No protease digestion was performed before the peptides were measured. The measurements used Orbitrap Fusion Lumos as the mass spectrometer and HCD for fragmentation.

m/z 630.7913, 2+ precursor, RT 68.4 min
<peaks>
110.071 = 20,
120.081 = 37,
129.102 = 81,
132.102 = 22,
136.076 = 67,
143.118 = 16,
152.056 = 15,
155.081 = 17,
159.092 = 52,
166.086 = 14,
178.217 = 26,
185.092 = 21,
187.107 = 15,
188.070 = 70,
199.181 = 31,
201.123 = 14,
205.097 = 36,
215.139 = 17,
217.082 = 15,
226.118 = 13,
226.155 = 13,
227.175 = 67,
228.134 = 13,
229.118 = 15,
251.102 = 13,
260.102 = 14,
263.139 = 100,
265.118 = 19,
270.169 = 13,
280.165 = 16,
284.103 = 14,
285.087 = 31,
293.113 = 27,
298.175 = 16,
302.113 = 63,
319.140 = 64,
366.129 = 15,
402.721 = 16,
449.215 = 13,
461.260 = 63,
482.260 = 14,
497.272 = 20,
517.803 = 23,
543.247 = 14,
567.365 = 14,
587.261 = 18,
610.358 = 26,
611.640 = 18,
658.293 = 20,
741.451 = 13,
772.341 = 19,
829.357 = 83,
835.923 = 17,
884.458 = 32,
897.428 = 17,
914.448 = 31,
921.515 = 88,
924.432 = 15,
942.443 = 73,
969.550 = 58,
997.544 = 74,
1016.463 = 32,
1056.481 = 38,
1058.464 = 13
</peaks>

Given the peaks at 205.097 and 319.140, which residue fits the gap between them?
With a residue mass of 114.043, asparagine (N) matches the gap of 114.043.

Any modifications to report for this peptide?
No, there is none to report.

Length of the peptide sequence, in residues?
Peptide length = 12 residues.

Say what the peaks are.
mz,ion
205.10,y1 +W
319.14,y2 +N
587.26,b6
658.29,b7 +A
772.34,b8 +N
829.36,b9 +G
942.44,b10 +I
1056.48,b11 +N
302.11,y2-NH3
543.25,y10-NH3(2+)
924.43,b10-H2O
914.45,a10
110.07,immonium H
120.08,immonium F
159.09,immonium W

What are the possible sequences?
GTHGSFANGINW
Match confidence: confident, 99%
Next best: none